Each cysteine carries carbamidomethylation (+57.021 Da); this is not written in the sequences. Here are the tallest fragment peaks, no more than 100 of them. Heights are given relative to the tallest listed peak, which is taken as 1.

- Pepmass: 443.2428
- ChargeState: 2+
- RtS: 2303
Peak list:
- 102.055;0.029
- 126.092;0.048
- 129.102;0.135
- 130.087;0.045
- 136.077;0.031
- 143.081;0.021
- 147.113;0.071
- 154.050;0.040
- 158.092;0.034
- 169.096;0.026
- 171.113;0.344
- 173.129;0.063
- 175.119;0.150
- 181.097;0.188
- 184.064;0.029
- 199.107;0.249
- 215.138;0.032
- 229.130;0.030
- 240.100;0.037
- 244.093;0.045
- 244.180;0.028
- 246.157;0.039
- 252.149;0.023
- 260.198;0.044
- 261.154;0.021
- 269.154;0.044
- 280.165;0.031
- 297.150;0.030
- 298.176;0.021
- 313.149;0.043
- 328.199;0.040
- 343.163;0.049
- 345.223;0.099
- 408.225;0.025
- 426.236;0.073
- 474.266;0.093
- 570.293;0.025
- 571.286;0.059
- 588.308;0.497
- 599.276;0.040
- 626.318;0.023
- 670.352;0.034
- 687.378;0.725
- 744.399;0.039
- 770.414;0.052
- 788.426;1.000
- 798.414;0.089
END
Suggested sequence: PTVNEVAR
Confidence in the match: 99%
Modifications: none
Molecular formula: C37H64N12O13
Monoisotopic mass: 884.4716 Da
Error: -0.6 ppm
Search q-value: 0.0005
Organism: Saccharomyces cerevisiae
Precursor neutral mass: 884.471 Da
Residues the ladder does not order: none
Labelled peaks:
  102.055 imm E
  158.092 y1-NH3
  171.113 a2
  175.119 y1
  181.097 b2-H2O
  199.107 b2
  229.130 y2-NH3
  244.093 internal NE
  246.157 y2
  280.165 b3-H2O
  298.176 b3
  328.199 y3-NH3
  343.163 internal VNE
  345.223 y3
  474.266 y4
  571.286 y5-NH3
  588.308 y5
  670.352 y6-NH3
  687.378 y6
  770.414 y7-H2O
  788.426 y7

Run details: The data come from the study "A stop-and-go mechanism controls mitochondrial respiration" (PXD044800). The sample comes from Saccharomyces cerevisiae. Experimental condition: material: mitochondria. Digestion protease: trypsin. Acquired on Orbitrap Exploris 480.